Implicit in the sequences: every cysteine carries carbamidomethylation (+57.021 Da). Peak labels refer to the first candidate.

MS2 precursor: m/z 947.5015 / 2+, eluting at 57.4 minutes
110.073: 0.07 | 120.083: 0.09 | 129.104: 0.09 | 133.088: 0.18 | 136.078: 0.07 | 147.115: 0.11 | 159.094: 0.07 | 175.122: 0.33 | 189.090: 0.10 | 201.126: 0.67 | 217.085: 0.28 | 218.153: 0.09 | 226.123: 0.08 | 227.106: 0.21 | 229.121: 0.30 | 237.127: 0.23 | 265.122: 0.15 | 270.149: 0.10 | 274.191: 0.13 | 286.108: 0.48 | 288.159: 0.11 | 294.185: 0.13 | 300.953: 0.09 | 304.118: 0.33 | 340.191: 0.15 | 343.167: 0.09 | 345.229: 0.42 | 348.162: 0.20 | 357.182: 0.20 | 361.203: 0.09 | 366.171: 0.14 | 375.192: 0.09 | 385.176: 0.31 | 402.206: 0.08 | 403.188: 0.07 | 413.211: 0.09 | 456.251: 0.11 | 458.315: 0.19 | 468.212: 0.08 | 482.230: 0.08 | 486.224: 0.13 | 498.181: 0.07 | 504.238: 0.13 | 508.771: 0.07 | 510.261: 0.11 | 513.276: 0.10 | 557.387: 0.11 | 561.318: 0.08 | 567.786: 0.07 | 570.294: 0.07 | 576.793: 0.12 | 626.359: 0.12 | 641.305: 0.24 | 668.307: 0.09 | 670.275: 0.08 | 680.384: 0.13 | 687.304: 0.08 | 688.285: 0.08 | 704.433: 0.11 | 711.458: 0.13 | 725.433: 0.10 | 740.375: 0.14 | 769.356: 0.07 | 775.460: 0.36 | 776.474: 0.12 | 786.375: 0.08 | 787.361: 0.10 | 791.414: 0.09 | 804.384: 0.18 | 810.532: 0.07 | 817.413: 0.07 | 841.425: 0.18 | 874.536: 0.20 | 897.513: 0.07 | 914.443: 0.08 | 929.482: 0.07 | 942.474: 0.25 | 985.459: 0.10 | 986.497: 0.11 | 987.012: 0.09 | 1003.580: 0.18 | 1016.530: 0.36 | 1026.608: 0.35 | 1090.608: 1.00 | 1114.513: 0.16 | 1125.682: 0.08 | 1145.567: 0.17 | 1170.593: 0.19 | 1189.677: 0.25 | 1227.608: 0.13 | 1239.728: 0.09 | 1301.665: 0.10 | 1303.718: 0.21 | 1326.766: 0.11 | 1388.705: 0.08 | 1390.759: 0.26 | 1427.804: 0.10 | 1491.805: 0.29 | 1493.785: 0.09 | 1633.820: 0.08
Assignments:
175.122  y1 +R
274.191  y2 +V
345.229  y3 +A
458.315  y4 +L
557.387  y5 +V
775.460  y7 +AM[Oxidation]
874.536  y8 +V
1003.580  y9 +E
1090.608  y10 +S
1189.677  y11 +V
1303.718  y12 +N
1390.759  y13 +S
1491.805  y14 +T
217.085  b2 +SE
304.118  b3 +S
403.188  b4 +V
504.238  b5 +T
804.384  b8 +SNV
711.458  y7-CH4SO
810.532  y8-CH4SO
1026.608  y10-CH4SO
1125.682  y11-CH4SO
1239.728  y12-CH4SO
1427.804  y14-CH4SO
286.108  b3-H2O
385.176  b4-H2O
486.224  b5-H2O
687.304  b7-H2O
688.285  b7-NH3
786.375  b8-H2O
787.361  b8-NH3
189.090  a2
375.192  a4
270.149  int(SVT-H2O)
288.159  int(SVT)
402.206  int(VTSN)
Possible identities: {"SESVTSNVSEVAM[Oxidation]VLAVR": "99%"}
Molecular formula: C78H136N22O30S | Theoretical neutral mass: 1892.9513 Da | Matched intensity: 47% | Source protein: Cytidylate kinase (cmk, A0A1D2LVR7) | Organism: Brochothrix thermosphacta | Measured neutral mass: 1892.988 Da | Order taken from the database: S1-E2, A12-M13

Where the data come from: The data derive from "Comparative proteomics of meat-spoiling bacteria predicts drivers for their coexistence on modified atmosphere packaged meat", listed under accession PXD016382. Recorded for this sample: material: bacterial cells; medium: meat simulation medium; time: exponential growth phase. enzyme=trypsin. Setup: Q Exactive HF-X, HCD.